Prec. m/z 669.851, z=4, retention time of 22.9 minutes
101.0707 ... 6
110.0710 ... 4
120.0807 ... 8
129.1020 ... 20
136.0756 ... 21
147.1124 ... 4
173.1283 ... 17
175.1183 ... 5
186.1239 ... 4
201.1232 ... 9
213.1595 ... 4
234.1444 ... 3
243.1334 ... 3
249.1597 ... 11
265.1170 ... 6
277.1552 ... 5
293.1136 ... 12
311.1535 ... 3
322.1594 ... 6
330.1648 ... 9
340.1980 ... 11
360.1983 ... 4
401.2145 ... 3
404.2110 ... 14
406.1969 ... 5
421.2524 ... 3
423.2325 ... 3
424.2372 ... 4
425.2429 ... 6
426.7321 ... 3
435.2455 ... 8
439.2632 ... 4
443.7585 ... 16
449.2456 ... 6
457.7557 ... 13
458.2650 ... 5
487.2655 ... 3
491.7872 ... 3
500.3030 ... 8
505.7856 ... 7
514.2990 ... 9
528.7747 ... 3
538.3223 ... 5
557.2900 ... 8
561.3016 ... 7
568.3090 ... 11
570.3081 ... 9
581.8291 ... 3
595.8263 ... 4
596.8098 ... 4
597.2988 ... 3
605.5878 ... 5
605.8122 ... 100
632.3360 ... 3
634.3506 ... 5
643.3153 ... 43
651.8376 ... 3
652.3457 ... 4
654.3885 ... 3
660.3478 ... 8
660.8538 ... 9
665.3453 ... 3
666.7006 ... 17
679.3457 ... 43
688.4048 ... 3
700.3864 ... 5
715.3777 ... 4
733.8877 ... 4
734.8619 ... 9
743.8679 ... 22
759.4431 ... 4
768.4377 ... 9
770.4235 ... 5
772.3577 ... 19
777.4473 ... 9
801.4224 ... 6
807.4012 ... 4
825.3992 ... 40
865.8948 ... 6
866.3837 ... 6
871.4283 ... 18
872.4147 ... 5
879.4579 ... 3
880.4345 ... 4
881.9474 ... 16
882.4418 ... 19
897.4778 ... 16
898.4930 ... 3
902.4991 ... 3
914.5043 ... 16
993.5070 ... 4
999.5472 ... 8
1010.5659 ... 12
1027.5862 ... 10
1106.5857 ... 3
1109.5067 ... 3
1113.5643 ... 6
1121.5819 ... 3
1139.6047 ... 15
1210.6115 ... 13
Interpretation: KKTGQSNGLLYEFPGGKVEPGENAR
Confidence in the match: firm
Modified residues: none; Molecular formula: C117H186N34O38; Monoisotopic mass: 2675.3667 Da; Share of listed intensity explained: 69%; Cleavages seen: 14 of 24; Protein's organism: Akkermansia muciniphila; Measured neutral mass: 2675.375 Da; Residues whose order the peaks leave open: T3-G8, G16-K17, P20-E22, N23-A24
Fragment ions: 605.8122 y12++, 643.3153 y6, 679.3457 y13++, 825.3992 y15++, 743.8679 y14++, 136.0756 immonium Y, 129.1020 b2++, 772.3577 y7, 882.4418 y16++ isotope, 871.4283 y8, 897.4778 b9-NH3, 881.9474 y16++, 914.5043 b9, 404.2110 y12+++, 1210.6115 y12, 457.7557 b9++, 1010.5659 b10-NH3, 293.1136 internal-YE, 568.3090 internal-PGGKVE, 340.1980 internal-PGGK, 249.1597 internal-LY-CO, 1027.5862 b10, 514.2990 b10++, 660.8538 b12++ isotope, 734.8619 y14-H2O++, 120.0807 immonium F, 557.2900 y11++, 660.3478 b12++, 505.7856 b10-NH3++, 449.2456 b9-NH3++, 1113.5643 y11, 101.0707 immonium Q, 322.1594 y6++, 801.4224 b8, 265.1170 internal-YE-CO, 277.1552 internal-LY, 175.1183 y1, 406.1969 internal-LYE, 733.8877 b13++, 595.8263 b11++, 186.1239 internal-GK, 360.1983 y3, 439.2632 internal-PGGKV, 807.4012 y23+++, 596.8098 y12-H2O++, 401.2145 b8++, 665.3453 precursor-H2O++++, 651.8376 b12-NH3++, 597.2988 y12-NH3++, 528.7747 y10++
Likely co-fragmented peptide: SIELENGHLLSK, 2+, precursor 670.37. Ions: 147.1124 y1, 201.1232 b2, 234.1444 y2, 330.1648 b3, 654.3885 y6, 768.4377 y7, 1106.5857 b10, 1139.6047 y10

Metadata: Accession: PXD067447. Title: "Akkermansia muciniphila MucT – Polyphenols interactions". The biological material was derived from Akkermansia muciniphila ATCC BAA-835. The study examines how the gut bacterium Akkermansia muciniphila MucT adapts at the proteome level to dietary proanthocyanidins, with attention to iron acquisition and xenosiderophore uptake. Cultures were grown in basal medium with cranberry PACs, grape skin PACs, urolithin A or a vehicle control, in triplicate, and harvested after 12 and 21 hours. The protease here was trypsin. The instrument in this experiment was Orbitrap Exploris 480; ions were fragmented by HCD.